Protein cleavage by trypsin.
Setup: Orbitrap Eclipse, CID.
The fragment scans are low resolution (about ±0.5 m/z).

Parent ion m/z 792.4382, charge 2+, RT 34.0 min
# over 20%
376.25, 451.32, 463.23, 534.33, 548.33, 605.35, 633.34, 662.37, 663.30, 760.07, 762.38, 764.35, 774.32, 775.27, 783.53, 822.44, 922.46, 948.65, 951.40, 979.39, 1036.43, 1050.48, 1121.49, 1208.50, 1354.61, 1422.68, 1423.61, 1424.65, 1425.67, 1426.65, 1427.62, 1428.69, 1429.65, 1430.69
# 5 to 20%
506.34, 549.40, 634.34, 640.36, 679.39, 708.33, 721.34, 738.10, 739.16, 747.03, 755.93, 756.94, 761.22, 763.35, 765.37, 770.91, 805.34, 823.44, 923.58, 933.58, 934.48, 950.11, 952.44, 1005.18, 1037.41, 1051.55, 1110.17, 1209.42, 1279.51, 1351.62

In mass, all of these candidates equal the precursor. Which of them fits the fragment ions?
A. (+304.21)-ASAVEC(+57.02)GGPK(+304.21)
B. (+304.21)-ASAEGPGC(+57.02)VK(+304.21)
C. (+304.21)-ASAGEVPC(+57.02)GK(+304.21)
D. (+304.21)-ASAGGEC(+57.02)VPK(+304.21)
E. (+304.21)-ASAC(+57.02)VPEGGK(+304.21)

A

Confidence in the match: 0.99
Peak assignments: {"y_1": 451.32, "y_2": 548.33, "y_3": 605.35, "y_4": 662.37, "y_5": 822.44, "y_6": 951.40, "y_7": 1050.48, "y_8": 1121.49, "y_9": 1208.50, "b_1": 376.25, "b_2": 463.23, "b_3": 534.33, "b_4": 633.34, "b_5": 762.38, "b_6": 922.46, "b_7": 979.39, "b_8": 1036.43, "y_5-17": 805.34, "a_3": 506.34, "precursor-18^2": 783.53, "y_2 isotope": 549.40, "b_4 isotope": 634.34, "y_4 isotope": 663.30, "b_5 isotope": 763.35, "y_5 isotope": 823.44, "b_6 isotope": 923.58, "y_6 isotope": 952.44, "b_8 isotope": 1037.41, "y_7 isotope": 1051.55, "y_9 isotope": 1209.42}